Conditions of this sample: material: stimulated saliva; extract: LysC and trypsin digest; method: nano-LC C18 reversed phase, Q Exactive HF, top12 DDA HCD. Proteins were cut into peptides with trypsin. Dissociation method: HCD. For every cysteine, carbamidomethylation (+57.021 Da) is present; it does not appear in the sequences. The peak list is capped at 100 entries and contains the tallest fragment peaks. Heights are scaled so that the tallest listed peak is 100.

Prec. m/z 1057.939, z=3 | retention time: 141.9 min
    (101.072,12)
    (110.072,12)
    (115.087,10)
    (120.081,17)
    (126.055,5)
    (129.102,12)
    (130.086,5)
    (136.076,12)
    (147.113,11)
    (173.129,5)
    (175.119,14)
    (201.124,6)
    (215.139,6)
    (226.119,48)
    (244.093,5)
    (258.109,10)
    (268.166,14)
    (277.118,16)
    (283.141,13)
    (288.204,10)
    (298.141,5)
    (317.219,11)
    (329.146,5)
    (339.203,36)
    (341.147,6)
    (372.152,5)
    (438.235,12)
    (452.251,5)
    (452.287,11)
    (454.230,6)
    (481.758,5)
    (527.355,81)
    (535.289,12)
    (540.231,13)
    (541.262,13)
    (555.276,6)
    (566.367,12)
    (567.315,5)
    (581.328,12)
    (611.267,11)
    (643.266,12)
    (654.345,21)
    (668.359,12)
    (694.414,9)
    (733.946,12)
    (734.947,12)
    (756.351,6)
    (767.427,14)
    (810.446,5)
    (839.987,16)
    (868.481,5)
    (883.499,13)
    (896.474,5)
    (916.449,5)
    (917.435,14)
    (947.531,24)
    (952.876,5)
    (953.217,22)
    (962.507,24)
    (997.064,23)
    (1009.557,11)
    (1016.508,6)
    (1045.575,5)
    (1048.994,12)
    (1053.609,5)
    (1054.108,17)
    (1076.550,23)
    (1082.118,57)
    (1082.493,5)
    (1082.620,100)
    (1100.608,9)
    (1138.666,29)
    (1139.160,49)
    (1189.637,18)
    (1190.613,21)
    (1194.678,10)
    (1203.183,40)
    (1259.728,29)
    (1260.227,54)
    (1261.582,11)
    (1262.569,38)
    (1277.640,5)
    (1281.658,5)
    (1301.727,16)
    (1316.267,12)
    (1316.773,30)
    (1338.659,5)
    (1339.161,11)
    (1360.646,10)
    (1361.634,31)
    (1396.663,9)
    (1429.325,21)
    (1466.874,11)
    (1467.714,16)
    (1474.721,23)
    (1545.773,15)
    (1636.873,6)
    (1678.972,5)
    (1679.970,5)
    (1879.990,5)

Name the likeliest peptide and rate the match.
VTDPQLLELGLVQSPDGHRLYVTIPLGIK - 90%

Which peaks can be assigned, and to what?
101.072 immonium Q, 110.072 immonium H, 129.102 y1-H2O, 130.086 y1-NH3, 136.076 immonium Y, 147.113 y1, 173.129 a2, 201.124 b2, 268.166 int PLG, 298.141 b3-H2O, 317.219 y3, 339.203 int PQL, 341.147 int DPQ, 452.287 int PQLL, 454.230 int DPQL, 527.355 y5, 541.262 b5, 581.328 int PQLLE, 654.345 b6, 694.414 int PQLLEL, 733.946 y13 2+, 767.427 b7, 839.987 y15 2+, 868.481 a8, 883.499 y16 2+, 896.474 b8, 947.531 y17 2+, 997.064 y18 2+, 1009.557 b9, 1053.609 y19 2+, 1082.118 y20 2+, 1082.620 y20 2+ isotope, 1138.666 y21 2+, 1139.160 y21 2+ isotope, 1194.678 y22-NH3 2+, 1203.183 y22 2+, 1259.728 y23 2+, 1260.227 y23 2+ isotope, 1316.267 y24 2+, 1316.773 y24 2+ isotope, 1466.874 y13, 1678.972 y15, 1679.970 y15 isotope

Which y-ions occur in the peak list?
y1, y3, y5, y13, y15, y16, y17, y18, y19, y20, y21, y22, y23 and y24.

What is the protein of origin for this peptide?
BPI fold-containing family A member 1 (BPIFA1, Q9NP55), residues 110 to 138.

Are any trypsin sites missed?
Missed cleavage count: 1; located after R19.